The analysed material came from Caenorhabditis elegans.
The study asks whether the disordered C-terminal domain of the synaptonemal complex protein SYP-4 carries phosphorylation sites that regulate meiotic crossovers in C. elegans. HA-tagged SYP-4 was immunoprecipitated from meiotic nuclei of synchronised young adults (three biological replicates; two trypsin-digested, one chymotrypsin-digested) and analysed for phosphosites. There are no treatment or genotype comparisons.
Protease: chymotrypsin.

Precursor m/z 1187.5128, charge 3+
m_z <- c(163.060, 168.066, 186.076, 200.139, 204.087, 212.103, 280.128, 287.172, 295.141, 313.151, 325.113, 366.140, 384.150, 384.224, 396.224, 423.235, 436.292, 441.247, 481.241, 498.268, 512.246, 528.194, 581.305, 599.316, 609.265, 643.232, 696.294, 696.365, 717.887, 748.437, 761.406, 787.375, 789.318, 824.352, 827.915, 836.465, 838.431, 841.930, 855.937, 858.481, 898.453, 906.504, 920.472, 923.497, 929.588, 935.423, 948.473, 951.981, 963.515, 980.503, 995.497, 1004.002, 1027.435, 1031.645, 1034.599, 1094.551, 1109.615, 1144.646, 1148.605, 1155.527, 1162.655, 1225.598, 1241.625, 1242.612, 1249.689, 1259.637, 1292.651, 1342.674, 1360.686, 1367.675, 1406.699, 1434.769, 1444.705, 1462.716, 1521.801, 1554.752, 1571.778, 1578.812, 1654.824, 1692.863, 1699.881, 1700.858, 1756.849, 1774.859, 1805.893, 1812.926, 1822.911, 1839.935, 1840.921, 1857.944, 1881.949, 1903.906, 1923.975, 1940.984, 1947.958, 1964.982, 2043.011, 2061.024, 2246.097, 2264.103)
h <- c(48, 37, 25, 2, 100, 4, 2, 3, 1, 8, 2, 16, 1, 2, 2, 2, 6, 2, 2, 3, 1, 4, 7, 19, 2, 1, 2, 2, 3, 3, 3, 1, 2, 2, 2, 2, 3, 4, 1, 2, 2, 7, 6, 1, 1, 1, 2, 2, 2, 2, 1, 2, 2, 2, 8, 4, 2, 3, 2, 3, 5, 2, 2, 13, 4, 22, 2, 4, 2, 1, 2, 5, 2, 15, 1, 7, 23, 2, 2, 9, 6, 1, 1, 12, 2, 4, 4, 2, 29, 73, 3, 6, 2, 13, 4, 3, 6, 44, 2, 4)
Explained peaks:
m/z 280.128: y2
m/z 609.265: y6
m/z 696.294: y7
m/z 824.352: y8
m/z 1259.637: y12
m/z 1360.686: y13
m/z 1571.778: y15
m/z 1699.881: y16
m/z 287.172: b3
m/z 384.224: b4
m/z 498.268: b5
m/z 599.316: b6
m/z 696.365: b7
m/z 906.504: b9
m/z 1034.599: b10
m/z 1162.655: b11
m/z 1249.689: b12
m/z 1434.769: b14
m/z 717.887: b14^2
m/z 1521.801: b15
m/z 761.406: b15^2
m/z 1578.812: b16
m/z 1692.863: b17
m/z 935.423: y9-NH3
m/z 1241.625: y12-H2O
m/z 1242.612: y12-NH3
m/z 1342.674: y13-H2O
m/z 1554.752: y15-NH3
m/z 841.930: y16-NH3^2
m/z 481.241: b5-NH3
m/z 581.305: b6-H2O
m/z 1144.646: b11-H2O
m/z 838.431: b17-NH3^2
m/z 168.066: ox HexNAc-2H2O
m/z 186.076: ox HexNAc-H2O
m/z 204.087: ox HexNAc
m/z 366.140: ox HexHexNAc
m/z 528.194: ox Hex2HexNAc
m/z 1857.944: Y0
m/z 2061.024: Y1
m/z 2264.103: Y2
m/z 200.139: int. AK
m/z 212.103: int. PN
m/z 295.141: int. PNT-H2O
m/z 313.151: int. PNT
m/z 436.292: int. PPIK
m/z 441.247: int. KPNT
Top hit: SAKPNTPPIKQSGQSGN(+1702.58)F (confidence 90%)
Modifications: an N-glycan of composition HexNAc2Hex8 on N17 | Calculated mass: 3559.5194 Da | Precursor error: -0.8 ppm | Intensity explained: 69% | Taxon: Caenorhabditis elegans | Precursor neutral mass: 3559.517 Da | Order not shown by the fragments: S1-A2, P8-I9, G13-Q14